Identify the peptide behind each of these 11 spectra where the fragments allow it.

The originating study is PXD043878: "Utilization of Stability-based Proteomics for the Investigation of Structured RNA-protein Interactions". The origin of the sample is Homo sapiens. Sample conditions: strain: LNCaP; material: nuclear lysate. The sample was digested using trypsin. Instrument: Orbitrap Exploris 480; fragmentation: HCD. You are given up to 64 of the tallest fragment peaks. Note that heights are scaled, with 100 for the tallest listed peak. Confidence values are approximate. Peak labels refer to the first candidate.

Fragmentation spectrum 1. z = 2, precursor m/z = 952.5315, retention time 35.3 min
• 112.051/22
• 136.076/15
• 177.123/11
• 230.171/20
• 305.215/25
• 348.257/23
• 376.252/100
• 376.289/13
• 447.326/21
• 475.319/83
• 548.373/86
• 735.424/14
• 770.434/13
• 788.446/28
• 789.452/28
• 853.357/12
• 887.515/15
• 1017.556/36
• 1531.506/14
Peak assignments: 305.22 (tag ion), 348.26 (a1), 376.25 (b1), 447.33 (a2), 475.32 (b2), 548.37 (y2), 770.43 (b5-H2O), 788.45 (b5), 789.45 (b5 isotope), 887.52 (b6), 1017.56 (y6)
Possible sequences:
1. (tmtpro)-AVPSEVPNEEPK(tmtpro) | 0.90
Modifications: a TMTpro tag on the N-terminus and a TMTpro tag on K12; Mass error: -3.3 ppm; Matched intensity: 79%; Precursor neutral mass: 1903.048 Da

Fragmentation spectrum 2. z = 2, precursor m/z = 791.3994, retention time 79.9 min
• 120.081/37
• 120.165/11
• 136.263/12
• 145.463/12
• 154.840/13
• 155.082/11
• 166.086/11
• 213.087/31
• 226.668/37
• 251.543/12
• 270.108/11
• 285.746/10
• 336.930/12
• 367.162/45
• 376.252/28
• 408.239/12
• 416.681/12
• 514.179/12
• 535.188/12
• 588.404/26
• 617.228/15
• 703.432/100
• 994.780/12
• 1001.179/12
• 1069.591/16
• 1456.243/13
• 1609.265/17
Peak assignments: 120.08 (F immonium), 270.11 (internal DPG), 367.16 (internal DPGP), 376.25 (b1), 588.40 (b3), 703.43 (b4), 1069.59 (b8)
Possible sequences:
1. (tmtpro)-ALVDPGPDFVVC(mmts) | 0.55
Precursor neutral mass: 1580.784 Da

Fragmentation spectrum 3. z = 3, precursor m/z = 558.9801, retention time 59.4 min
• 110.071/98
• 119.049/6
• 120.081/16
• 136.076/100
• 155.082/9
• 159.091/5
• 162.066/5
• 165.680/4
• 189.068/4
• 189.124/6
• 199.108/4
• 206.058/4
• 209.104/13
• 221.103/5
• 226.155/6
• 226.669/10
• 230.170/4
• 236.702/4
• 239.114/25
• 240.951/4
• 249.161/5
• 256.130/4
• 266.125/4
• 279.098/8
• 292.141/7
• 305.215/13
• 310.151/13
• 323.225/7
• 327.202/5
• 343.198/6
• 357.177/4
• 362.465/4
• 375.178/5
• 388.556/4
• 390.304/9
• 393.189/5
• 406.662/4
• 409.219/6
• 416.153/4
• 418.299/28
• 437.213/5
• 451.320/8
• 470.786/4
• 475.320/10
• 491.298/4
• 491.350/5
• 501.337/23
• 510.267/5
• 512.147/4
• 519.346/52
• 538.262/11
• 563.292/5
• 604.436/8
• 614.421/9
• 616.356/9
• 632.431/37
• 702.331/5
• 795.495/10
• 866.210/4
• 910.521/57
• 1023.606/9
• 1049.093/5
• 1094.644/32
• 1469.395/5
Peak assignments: 110.07 (H immonium), 136.08 (Y immonium), 155.08 (internal PG), 189.12 (y2), 199.11 (internal TP), 209.10 (internal AH), 221.10 (internal HT-H2O), 239.11 (internal HT), 256.13 (internal TPG), 279.10 (internal YD), 292.14 (internal AHT-H2O), 305.22 (tag ion), 310.15 (internal AHT), 343.20 (y4), 390.30 (a1), 393.19 (internal HTPG), 418.30 (b1), 437.21 (internal DIAH), 491.35 (a2), 501.34 (b2-H2O), 519.35 (b2), 563.29 (y6-H2O), 604.44 (a3), 614.42 (b3-H2O), 616.36 (b8++), 632.43 (b3), 795.50 (b4), 910.52 (b5), 1023.61 (b6), 1094.64 (b7)
Possible sequences:
1. (tmtpro)-LTLYDIAHTPGVA | 0.99
Modifications: a TMTpro tag on the N-terminus; Mass error: -7.7 ppm; Matched intensity: 77%; Precursor neutral mass: 1673.918 Da

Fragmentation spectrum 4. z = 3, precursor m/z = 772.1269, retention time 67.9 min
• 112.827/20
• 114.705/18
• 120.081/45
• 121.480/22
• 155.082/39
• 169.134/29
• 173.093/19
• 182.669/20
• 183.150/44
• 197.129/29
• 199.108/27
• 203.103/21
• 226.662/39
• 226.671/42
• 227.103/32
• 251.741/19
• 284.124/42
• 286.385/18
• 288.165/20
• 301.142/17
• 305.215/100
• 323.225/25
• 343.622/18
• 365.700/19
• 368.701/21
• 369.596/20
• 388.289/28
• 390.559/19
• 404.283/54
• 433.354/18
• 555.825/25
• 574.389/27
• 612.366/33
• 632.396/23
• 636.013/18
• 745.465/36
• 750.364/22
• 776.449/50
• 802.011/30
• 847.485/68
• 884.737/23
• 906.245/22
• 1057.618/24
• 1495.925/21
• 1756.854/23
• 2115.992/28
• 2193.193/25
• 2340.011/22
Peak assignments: 284.12 (internal GPE), 305.22 (tag ion), 404.28 (b1), 632.40 (b3), 745.47 (b9++), 776.45 (b5), 802.01 (b10++), 847.49 (b6), 1057.62 (b8)
Possible sequences:
1. (tmtpro)-VLDSGAPIK(tmtpro)IPVGPETL | 0.85
Modifications: a TMTpro tag on the N-terminus and a TMTpro tag on K9; Mass error: -9.3 ppm; Matched intensity: 30%; Precursor neutral mass: 2313.359 Da

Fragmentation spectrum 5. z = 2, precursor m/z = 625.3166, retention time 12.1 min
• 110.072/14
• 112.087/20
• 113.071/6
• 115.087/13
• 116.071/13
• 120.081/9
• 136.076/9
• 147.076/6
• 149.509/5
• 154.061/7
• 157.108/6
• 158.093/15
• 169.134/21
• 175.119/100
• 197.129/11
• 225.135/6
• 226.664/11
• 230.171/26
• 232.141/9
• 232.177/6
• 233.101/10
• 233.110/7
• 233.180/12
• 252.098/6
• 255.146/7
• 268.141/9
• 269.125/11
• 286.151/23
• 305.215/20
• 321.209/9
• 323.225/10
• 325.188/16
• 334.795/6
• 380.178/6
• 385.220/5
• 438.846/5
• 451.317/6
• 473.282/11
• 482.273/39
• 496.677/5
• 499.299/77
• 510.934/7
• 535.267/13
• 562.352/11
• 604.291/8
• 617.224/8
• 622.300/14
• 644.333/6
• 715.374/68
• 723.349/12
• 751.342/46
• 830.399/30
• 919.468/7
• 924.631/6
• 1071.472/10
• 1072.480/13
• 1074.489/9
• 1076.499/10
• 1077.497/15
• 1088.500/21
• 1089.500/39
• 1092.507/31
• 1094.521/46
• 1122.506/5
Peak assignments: 112.09 (R-NH3 immonium), 157.11 (y1-H2O), 158.09 (y1-NH3), 169.13 (internal PV-CO), 175.12 (y1), 197.13 (internal PV), 286.15 (y2-NH3), 305.22 (tag ion), 325.19 (internal PVQ), 385.22 (y3-NH3), 482.27 (y4-NH3), 499.30 (y4), 535.27 (b2), 604.29 (b3-H2O), 622.30 (b3), 715.37 (y6), 723.35 (a4), 751.34 (b4), 830.40 (y7)
Possible sequences:
1. (tmtpro)-DDSEPVQR | 0.99
Modifications: a TMTpro tag on the N-terminus; Mass error: -6.7 ppm; Matched intensity: 52%; Precursor neutral mass: 1248.619 Da

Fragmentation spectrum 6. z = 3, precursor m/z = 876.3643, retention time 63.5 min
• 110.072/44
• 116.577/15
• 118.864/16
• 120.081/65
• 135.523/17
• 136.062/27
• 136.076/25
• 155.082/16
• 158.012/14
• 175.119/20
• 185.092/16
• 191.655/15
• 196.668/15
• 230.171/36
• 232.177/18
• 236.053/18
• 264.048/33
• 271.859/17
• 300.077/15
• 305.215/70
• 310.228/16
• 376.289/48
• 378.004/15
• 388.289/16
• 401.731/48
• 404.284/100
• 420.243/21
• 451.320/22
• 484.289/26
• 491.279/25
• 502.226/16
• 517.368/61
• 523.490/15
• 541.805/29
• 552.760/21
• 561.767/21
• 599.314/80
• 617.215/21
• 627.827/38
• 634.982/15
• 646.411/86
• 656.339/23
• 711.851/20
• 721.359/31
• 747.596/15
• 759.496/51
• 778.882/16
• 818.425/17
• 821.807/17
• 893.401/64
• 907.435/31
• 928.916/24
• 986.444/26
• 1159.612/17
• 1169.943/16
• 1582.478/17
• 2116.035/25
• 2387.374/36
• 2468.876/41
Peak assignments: 305.22 (tag ion), 420.24 (b1), 484.29 (b3++), 541.81 (b4++), 599.31 (b5++), 627.83 (b6++), 656.34 (b7++), 711.85 (b8-H2O++), 893.40 (b11++), 928.92 (b12++)
Possible sequences:
1. (tmtpro)-DK(tmtpro)DDDGGEDDDANC(mmts)NLIC(mmts) | 0.90
Modifications: a TMTpro tag on the N-terminus, a TMTpro tag on K2, methylthio (MMTS) blocking on C14 and methylthio (MMTS) blocking on C18; Mass error: -3.0 ppm; Matched intensity: 23%; Precursor neutral mass: 2626.071 Da

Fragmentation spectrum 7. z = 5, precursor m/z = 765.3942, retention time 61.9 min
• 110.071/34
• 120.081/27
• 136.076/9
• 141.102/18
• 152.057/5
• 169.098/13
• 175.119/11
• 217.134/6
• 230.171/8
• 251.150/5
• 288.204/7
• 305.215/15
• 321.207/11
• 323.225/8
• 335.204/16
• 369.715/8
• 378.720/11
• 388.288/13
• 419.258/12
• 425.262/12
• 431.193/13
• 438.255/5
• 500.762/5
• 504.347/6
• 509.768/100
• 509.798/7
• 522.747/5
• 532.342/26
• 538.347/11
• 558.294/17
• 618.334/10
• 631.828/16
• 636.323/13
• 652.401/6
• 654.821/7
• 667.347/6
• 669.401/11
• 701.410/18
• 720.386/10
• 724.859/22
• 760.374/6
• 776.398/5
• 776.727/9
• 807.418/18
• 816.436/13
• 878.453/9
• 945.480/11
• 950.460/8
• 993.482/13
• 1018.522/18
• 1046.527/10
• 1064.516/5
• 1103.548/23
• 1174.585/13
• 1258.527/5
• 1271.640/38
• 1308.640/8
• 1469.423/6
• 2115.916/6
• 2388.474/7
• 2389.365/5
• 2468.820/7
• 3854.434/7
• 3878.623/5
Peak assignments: 110.07 (H immonium), 120.08 (F immonium), 136.08 (Y immonium), 141.10 (internal PA-CO), 169.10 (internal PA), 175.12 (y1), 251.15 (internal LH), 288.20 (y2), 305.22 (tag ion), 335.20 (b3++), 369.72 (b4-H2O++), 378.72 (b4++), 419.26 (b1), 425.26 (y3), 431.19 (internal DPFA), 500.76 (b6-H2O++), 504.35 (a2), 509.77 (b6++), 532.34 (b2), 538.35 (y4), 558.29 (b7++), 631.83 (b8++), 636.32 (y11++), 667.35 (b9++), 669.40 (b3), 701.41 (y5), 720.39 (internal K(tmtpro)GDD), 724.86 (b10++), 760.37 (b11++), 816.44 (y6), 945.48 (y7), 1018.52 (b6), 1046.53 (y8), 1103.55 (y9), 1174.59 (y10), 1271.64 (y11)
Possible sequences:
1. (tmtpro)-NLHSFDPFADASK(tmtpro)GDDLLPAGTEDYIHIR | 0.99
Modifications: a TMTpro tag on the N-terminus and a TMTpro tag on K13; Mass error: -4.3 ppm; Matched intensity: 74%; Precursor neutral mass: 3821.935 Da

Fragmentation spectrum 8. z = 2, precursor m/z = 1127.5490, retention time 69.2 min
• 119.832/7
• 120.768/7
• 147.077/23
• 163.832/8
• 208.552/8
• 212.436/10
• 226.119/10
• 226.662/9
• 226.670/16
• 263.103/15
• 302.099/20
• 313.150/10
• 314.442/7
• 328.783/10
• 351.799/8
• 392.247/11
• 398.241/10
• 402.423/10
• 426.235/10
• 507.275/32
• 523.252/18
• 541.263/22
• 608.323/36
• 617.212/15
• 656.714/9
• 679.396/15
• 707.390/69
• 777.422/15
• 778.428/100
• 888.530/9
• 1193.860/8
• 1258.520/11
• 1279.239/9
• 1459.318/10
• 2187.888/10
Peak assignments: 147.08 (y1), 226.12 (internal APG), 263.10 (internal FD), 302.10 (internal DAD), 313.15 (internal PGTG), 392.25 (b1), 426.24 (internal PGTGI), 507.28 (b2), 541.26 (internal PGTGID), 608.32 (b3), 679.40 (a4), 707.39 (b4), 778.43 (b5)
Possible sequences:
1. (tmtpro)-SDTVAPGTGIDLEFDADVQ | 0.90
Modifications: a TMTpro tag on the N-terminus; Mass error: -6.2 ppm; Matched intensity: 62%; Precursor neutral mass: 2253.083 Da

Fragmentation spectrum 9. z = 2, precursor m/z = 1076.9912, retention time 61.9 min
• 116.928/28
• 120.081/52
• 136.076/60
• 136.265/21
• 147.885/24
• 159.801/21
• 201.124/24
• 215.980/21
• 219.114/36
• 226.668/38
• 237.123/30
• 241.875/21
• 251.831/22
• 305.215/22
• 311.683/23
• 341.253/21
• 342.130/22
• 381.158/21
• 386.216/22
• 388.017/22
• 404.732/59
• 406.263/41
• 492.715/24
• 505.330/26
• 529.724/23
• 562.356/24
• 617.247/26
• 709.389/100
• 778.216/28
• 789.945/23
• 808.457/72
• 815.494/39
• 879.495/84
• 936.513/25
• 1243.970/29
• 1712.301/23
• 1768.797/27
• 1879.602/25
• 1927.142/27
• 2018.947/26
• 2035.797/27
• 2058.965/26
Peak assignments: 120.08 (F immonium), 136.08 (Y immonium), 305.22 (tag ion), 406.26 (b1), 505.33 (b2), 562.36 (b3), 709.39 (b4), 808.46 (b5), 815.49 (b6-CH4SO), 879.50 (b6), 936.51 (b7)
Possible sequences:
1. (tmtpro)-TVGM(ox)VAGDEETYEVFAD | 0.75
Precursor neutral mass: 2151.968 Da

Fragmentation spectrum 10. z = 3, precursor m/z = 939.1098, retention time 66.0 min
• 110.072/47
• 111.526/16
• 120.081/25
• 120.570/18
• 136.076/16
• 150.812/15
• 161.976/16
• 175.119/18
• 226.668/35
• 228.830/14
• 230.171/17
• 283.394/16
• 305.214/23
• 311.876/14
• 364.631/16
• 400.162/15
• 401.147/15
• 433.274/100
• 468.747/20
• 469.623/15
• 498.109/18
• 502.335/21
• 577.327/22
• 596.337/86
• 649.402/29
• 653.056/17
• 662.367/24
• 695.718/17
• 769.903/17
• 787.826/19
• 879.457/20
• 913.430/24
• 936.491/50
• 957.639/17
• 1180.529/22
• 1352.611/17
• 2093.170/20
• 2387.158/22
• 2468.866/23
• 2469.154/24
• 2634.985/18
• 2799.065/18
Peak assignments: 110.07 (H immonium), 120.08 (F immonium), 136.08 (Y immonium), 175.12 (y1), 305.21 (tag ion), 433.27 (b1), 502.34 (y4), 596.34 (b2), 649.40 (y5), 913.43 (y7), 936.49 (b5)
Possible sequences:
1. (tmtpro)-QYPWGVAEVEN(deam)GEHC(mmts)DFTILR selected as M+1 | 0.55
2. (tmtpro)-QYPWGVAEVENGEHC(mmts)DFTILR selected as M+2 | 0.35
Either deamidation, or the instrument picked a heavier isotope.
Precursor neutral mass: 2814.308 Da (M+1 peak)

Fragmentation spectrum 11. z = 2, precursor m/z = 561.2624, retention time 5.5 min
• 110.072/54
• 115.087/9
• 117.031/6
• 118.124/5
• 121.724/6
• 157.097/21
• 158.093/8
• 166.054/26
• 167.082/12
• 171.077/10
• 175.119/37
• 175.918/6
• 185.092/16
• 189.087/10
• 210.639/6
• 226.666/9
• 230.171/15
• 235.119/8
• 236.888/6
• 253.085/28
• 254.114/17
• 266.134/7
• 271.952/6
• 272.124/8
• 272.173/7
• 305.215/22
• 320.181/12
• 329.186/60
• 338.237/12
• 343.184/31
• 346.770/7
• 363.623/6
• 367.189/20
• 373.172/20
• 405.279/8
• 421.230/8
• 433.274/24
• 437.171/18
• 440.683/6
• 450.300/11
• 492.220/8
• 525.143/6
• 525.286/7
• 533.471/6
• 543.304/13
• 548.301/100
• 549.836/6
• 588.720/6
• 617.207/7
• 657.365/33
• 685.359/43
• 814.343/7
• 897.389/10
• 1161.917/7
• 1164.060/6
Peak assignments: 110.07 (H immonium), 166.05 (y1), 189.09 (y2-CH4SO), 253.09 (y2), 254.11 (internal PSS-H2O), 272.12 (internal PSS), 305.22 (tag ion), 373.17 (y4-CH4SO), 405.28 (a1), 433.27 (b1), 437.17 (y4), 548.30 (b2), 657.37 (a3), 685.36 (b3)
Possible sequences:
1. (tmtpro)-QDHPSSM(ox) | 0.98
Modifications: a TMTpro tag on the N-terminus and oxidation on M7; Mass error: -3.7 ppm; Matched intensity: 47%; Precursor neutral mass: 1120.510 Da